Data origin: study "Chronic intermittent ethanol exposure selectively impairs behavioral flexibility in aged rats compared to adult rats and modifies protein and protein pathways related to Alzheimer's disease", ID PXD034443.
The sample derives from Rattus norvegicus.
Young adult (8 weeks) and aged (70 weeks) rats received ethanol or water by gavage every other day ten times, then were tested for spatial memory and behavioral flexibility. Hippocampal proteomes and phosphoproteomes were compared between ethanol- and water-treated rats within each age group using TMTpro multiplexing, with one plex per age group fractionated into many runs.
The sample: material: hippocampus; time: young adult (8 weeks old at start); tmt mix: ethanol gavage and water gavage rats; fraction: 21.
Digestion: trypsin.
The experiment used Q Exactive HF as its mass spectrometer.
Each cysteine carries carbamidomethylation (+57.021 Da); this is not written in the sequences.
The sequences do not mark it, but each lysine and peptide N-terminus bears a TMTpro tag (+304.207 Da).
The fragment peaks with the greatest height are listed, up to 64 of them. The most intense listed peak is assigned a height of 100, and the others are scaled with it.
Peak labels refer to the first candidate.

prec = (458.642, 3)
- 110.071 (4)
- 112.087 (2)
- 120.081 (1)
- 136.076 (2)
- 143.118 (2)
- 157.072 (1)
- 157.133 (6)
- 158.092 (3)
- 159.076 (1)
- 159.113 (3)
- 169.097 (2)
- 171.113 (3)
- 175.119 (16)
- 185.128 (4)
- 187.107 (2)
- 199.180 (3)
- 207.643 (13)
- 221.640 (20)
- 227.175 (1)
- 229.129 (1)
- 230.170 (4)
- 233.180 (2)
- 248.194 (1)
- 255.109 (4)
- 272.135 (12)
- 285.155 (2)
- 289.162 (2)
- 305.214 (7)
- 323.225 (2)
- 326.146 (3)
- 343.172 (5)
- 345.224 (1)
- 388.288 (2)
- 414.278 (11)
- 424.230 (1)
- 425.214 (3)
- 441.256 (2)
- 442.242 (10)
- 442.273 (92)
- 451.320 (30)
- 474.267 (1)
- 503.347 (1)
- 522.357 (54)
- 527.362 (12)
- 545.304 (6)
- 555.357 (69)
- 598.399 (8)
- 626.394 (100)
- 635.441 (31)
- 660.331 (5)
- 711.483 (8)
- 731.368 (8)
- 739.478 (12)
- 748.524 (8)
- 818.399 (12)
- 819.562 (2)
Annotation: 110.07 [H immonium], 157.13 [int(LA-CO)], 185.13 [int(LA)], 199.18 [int(IL-CO)], 221.64 [b1++], 227.18 [int(IL)], 305.21 [tag ion], 414.28 [a1], 442.27 [b1], 451.32 [y1], 522.36 [y2], 527.36 [a2], 555.36 [b2], 598.40 [a3], 626.39 [b3], 635.44 [y3], 711.48 [a4], 739.48 [b4], 748.52 [y4], 819.56 [y5]
Candidate peptides:
#1 HLAILAK (secure, 99%)
Bond coverage: 6 of 6; Protein match: Thioredoxin domain-containing protein 9 (Txndc9, Q8K581); Protein positions: 110-116